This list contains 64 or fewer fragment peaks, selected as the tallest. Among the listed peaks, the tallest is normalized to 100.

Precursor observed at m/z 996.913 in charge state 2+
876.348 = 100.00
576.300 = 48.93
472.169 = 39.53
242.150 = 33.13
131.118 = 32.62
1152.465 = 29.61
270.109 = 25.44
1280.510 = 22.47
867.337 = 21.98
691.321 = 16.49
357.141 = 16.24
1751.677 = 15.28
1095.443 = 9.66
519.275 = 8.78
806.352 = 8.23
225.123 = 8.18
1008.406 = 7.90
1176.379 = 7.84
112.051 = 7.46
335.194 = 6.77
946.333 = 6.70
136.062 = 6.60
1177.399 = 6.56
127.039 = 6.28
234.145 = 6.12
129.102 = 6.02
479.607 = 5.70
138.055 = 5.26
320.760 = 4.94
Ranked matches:
- IQPGDSDGAGSSDDDGPSTSK (prob. 0.99)
Calculated monoisotopic mass: 1991.8192 Da
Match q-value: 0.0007
Organism: Drosophila melanogaster
Measured neutral mass: 1991.811 Da
Order not fixed by the main ion series: I1-Q2, P3-D7, G8-A9, S12-D13, P17-S18, S20-K21
Peak annotations:
876.348 = 100.00 (y19++)
576.300 = 48.93 (y6+)
472.169 = 39.53 (int PGDSD)
242.150 = 33.13 (b2+)
131.118 = 32.62 (?)
1152.465 = 29.61 (y12+)
270.109 = 25.44 (int PGD)
1280.510 = 22.47 (y14+)
867.337 = 21.98 (y19-H2O++)
691.321 = 16.49 (y7+)
357.141 = 16.24 (int PGDS)
1751.677 = 15.28 (y19+)
1095.443 = 9.66 (y11+)
519.275 = 8.78 (y5+)
806.352 = 8.23 (y8+)
225.123 = 8.18 (b2-NH3+)
1008.406 = 7.90 (y10+)
1176.379 = 7.84 (?)
112.051 = 7.46 (?)
335.194 = 6.77 (y3+)
946.333 = 6.70 (?)
136.062 = 6.60 (?)
1177.399 = 6.56 (?)
127.039 = 6.28 (?)
234.145 = 6.12 (y2+)
129.102 = 6.02 (y1-H2O+)
479.607 = 5.70 (?)
138.055 = 5.26 (?)
320.760 = 4.94 (?)

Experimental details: Taxonomy: Drosophila melanogaster. The protease used was trypsin. Mass spectrometer: Q Exactive. Fragmentation method: HCD.